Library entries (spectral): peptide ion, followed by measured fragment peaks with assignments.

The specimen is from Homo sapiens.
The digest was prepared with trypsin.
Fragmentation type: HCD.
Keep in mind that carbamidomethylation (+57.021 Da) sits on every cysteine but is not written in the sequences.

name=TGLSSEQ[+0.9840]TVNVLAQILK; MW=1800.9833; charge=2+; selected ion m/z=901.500
# Peak m/z|Int.|Ion
159.077|689|b2
168.065|687|
201.124|649|internal LS
204.087|738|
219.523|666|
237.122|698|
254.150|1188|b3-H2O
260.197|969|y2
267.269|637|
272.161|1332|b3
282.144|1188|
313.187|1069|internal VNV
329.182|641|
341.182|768|b4-H2O
359.190|775|b4
373.282|1154|y3
383.192|641|
411.187|5366|
424.822|708|
501.340|1000|y4
524.273|670|
534.209|733|
557.255|825|b6-H2O
560.313|680|
561.701|3989|
572.377|2839|y5
651.336|752|
680.445|4096|
685.461|3220|y6
721.355|2514|
745.405|1011|
767.401|798|
784.534|1080|y7
787.351|791|b8-H2O
794.414|3488|
815.489|1069|
834.444|812|
865.466|3296|
870.999|957|
883.490|741|
886.415|940|b9-H2O
891.984|1315|
898.574|6083|y8
952.484|9999|
953.475|912|
960.502|1098|
997.647|3484|y9
1059.579|988|
1065.569|2403|
1098.694|5107|y10
1100.706|802|
1166.628|1061|
1210.711|978|y11-NH3
1227.744|5478|y11
1280.662|4057|
1356.782|2883|y12
1443.810|3506|y13
1489.798|937|
1530.857|2871|y14
1531.841|2727|
1532.863|966|
1534.841|2106|
1535.863|2180|
1562.608|793|
//
Assignment confidence: 0.99

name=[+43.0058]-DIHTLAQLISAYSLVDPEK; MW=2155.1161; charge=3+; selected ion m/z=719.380
# Peak m/z|Int.|Ion
120.081|908|
123.081|1401|
129.102|715|y1-H2O
136.076|2013|Y immonium
147.113|582|y1
157.097|1405|
166.053|512|
169.086|1489|
173.056|305|
173.128|906|internal IS-CO
175.119|583|
194.623|302|
199.180|527|internal LI-CO
201.123|1849|internal IS
227.103|347|internal PE
227.177|323|internal LI
232.190|2729|
267.158|474|
270.181|1566|
279.136|471|
286.138|690|
296.197|462|
330.166|364|
367.085|386|
373.207|6396|y3
434.287|1361|
451.258|456|
468.250|878|b8²⁺
488.237|3462|y4
489.226|419|
510.230|2104|b4
524.790|545|b9²⁺
557.988|428|
559.303|569|b10-H2O²⁺
587.302|2519|y5
605.294|1610|
623.315|1908|b5
664.391|494|
694.351|3950|b6
700.387|2422|y6
711.381|1797|
750.377|724|
787.421|4575|y7
794.408|530|
809.386|627|
822.409|9999|b7
824.407|818|
907.498|1339|a8
922.497|563|
932.485|490|
933.483|805|
935.495|6425|b8
937.472|851|
950.494|7216|
960.510|1709|
988.461|456|
1003.456|482|
1021.519|2268|y9
1038.501|3122|
1048.579|595|b9
1049.601|542|
1108.550|7294|y10
1151.579|614|
1355.516|458|
//
Assignment confidence: 0.99

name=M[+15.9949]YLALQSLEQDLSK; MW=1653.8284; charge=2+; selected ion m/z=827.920
# Peak m/z|Int.|Ion
130.032|126|
147.113|435|y1
185.128|180|internal LA
216.133|131|y2-H2O
219.112|1138|
226.119|990|
234.144|1080|y2
242.149|196|internal LQ
247.107|759|b2-CH4SO
283.111|5449|a2
287.139|155|
298.211|130|internal LAL
311.106|7411|b2
313.185|141|internal ALQ
332.162|534|
342.179|272|
347.228|570|y3
348.191|256|internal YLA
360.192|1789|b3-CH4SO
373.137|133|internal EQD
376.186|184|
382.142|135|
396.195|233|a3
403.196|264|
406.182|655|b3-H2O
424.190|9999|b3
431.228|1516|b4-CH4SO
462.253|1158|y4
467.232|201|a4
489.270|231|
492.252|186|
495.227|3210|b4
495.293|247|
544.311|504|b5-CH4SO
563.285|490|
572.308|148|y5-H2O
573.283|142|y5-NH3
580.316|710|a5
590.315|1598|y5
608.304|869|b5
672.374|202|b6-CH4SO
684.282|214|
719.355|1743|y6
737.364|156|
759.392|426|
795.917|214|precursor-CH4SO²⁺
814.399|456|
832.441|1424|y7
885.435|156|
919.471|5019|y8
998.509|247|
1029.527|949|y9-H2O
1030.508|3054|y9-NH3
1047.531|3496|y9
1125.582|255|
1142.608|191|y10-H2O
1143.582|143|y10-NH3
1160.616|5136|y10
1213.641|258|y11-H2O
1231.654|5991|y11
1282.721|166|
1327.691|186|
1344.734|2462|y12
1508.814|188|
//
Assignment confidence: 0.99

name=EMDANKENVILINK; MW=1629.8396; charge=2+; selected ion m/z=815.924
# Peak m/z|Int.|Ion
129.102|4496|y1-H2O
130.086|652|y1-NH3
147.113|2244|y1
167.081|501|
173.128|1109|
185.091|1176|
201.123|542|
209.092|522|
226.118|2134|
227.174|403|internal IL
228.134|410|internal IN
233.094|1047|a2
239.095|462|
243.080|561|b2-H2O
243.144|1497|y2-H2O
244.129|2129|y2-NH3
261.155|9999|y2
285.009|487|
299.062|633|
306.989|589|
355.068|1809|
358.106|1830|b3-H2O
374.238|4337|y3
376.115|926|b3
406.429|590|
429.143|537|b4-H2O
487.324|4116|y4
516.226|1382|b9²⁺
563.762|437|b10-H2O²⁺
572.764|1000|b10²⁺
584.331|467|y10-NH3²⁺
600.405|1740|y5
628.370|1217|y11²⁺
628.775|419|
642.792|1246|
685.880|1311|y12²⁺
751.406|469|y13²⁺
751.898|636|
766.335|541|
766.828|568|
798.419|598|
798.902|462|
806.920|5009|precursor-H2O²⁺
807.420|5988|precursor-NH3²⁺
813.510|498|y7
818.331|1177|b7
942.557|2297|y8
943.586|465|
1013.428|1269|b9-H2O
1031.442|2202|b9
1070.649|1483|y9
1071.668|527|
1109.512|409|
1126.512|1047|b10-H2O
1127.505|1462|b10-NH3
1144.533|2532|b10
1184.694|1128|y10
1185.680|563|
1240.594|1129|b11-NH3
1257.604|2183|b11
1258.625|547|
1308.603|464|
1352.703|613|b12-H2O
1370.727|1452|
//
Assignment confidence: 0.99

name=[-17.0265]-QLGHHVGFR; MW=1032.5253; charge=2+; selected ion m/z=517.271
# Peak m/z|Int.|Ion
101.071|449|Q immonium
102.055|359|
110.071|7470|H immonium
112.087|465|R-NH3 immonium
113.071|328|
115.087|524|
116.071|252|
120.081|753|F immonium
129.102|1311|
147.113|305|
158.092|840|y1-NH3
167.093|3318|internal GH-CO
175.119|4155|y1
177.102|392|
181.097|730|
195.088|717|internal GH
197.128|896|a2
200.139|618|
209.140|1077|internal HV-CO
214.155|273|
217.082|244|
225.123|427|b2
228.171|367|
237.135|1455|internal HV
242.077|233|
244.129|553|
247.130|320|internal HH-CO
275.125|381|internal HH
291.166|326|
294.156|251|internal HVG
305.161|450|y2-NH3
308.172|2186|y5²⁺
314.137|354|
322.187|470|y2
344.172|391|
359.183|298|
362.183|691|y3-NH3
376.701|1628|y6²⁺
379.209|6142|y3
387.235|260|
387.693|2106|
391.209|7519|a4
405.212|519|y7²⁺
419.203|3840|b4
461.250|488|y4-NH3
478.277|6757|y4
495.272|643|
508.264|2234|precursor-H2O²⁺
510.257|478|
528.268|3928|a5
538.252|420|b5-H2O
556.263|3264|b5
580.300|291|
598.310|742|y5-NH3
615.336|9999|y5
627.337|663|a6
643.353|467|
655.331|672|b6
712.354|485|b7
741.427|391|
752.397|334|y6
761.358|317|
809.418|580|y7
859.424|261|b8
//
Assignment confidence: 0.99